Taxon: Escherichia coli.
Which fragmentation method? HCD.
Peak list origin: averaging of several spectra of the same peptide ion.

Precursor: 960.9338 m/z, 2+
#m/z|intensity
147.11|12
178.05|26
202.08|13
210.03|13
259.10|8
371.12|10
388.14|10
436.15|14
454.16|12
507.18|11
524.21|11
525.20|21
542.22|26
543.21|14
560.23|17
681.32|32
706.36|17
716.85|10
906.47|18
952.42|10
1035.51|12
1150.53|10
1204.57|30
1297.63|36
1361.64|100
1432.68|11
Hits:
- SNGETAPNDESINNM(ox)LAK | 99%
Elemental formula: C76H125N23O33S
Explained intensity: 73%
Order not shown by the fragments: S1-N2, P7-N8, S11-I12, N13-A17
Labelled peaks: 147.11 = y1, 706.36 = y6, 906.47 = y8, 1035.51 = y9, 1150.53 = y10, 1361.64 = y12, 681.32 = y12++, 1432.68 = y13, 716.85 = y13++, 202.08 = b2, 259.10 = b3, 388.14 = b4, 560.23 = b6, 1297.63 = y12-CH4SO, 371.12 = b4-NH3, 542.22 = b6-H2O, 952.42 = precursor-NH3++, 543.21 = PNDES internal